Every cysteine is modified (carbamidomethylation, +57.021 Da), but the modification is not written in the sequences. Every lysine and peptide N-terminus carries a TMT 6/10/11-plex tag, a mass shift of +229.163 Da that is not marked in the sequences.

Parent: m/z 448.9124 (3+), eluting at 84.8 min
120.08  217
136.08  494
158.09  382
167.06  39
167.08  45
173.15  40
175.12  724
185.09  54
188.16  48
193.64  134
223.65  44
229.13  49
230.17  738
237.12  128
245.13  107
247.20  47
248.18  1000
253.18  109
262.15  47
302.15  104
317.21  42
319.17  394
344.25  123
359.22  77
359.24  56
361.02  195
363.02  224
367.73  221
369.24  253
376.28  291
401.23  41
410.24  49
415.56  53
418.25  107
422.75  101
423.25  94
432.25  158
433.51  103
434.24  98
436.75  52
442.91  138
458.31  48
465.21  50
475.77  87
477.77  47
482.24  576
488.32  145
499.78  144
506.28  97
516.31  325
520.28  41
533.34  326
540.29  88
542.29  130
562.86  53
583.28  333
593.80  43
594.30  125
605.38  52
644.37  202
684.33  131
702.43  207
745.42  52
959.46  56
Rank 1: RFQTTYGSR
Estimated probability: 0.99
Modifications: only the fixed ones; Chemical formula: C56[13C]4H94N17[15N]O17; Theoretical neutral mass: 1343.7149 Da; Intensity explained: 55%; Bond coverage: 8 of 8; From protein: Vesicle-associated membrane protein 7 (VAMP7, P51809); Protein's organism: Homo sapiens
Ion assignments:
  120.08 imm(F)
  136.08 imm(Y)
  158.09 y1-NH3
  175.12 y1
  193.64 b1²⁺
  230.17 whole tag
  245.13 y2-NH3
  262.15 y2
  302.15 y3-NH3
  319.17 y3
  423.25 b5-H2O²⁺
  432.25 b5²⁺
  442.91 p-H2O³⁺
  465.21 y4-NH3
  482.24 y4
  516.31 b2-NH3
  533.34 b2
  542.29 b7²⁺
  583.28 y5
  644.37 b3-NH3
  684.33 y6
  745.42 b4-NH3
  959.46 y8

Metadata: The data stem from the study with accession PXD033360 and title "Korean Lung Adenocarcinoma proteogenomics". Taxon: Homo sapiens. Proteolytic enzyme: trypsin. Run on Q Exactive, fragmented with HCD.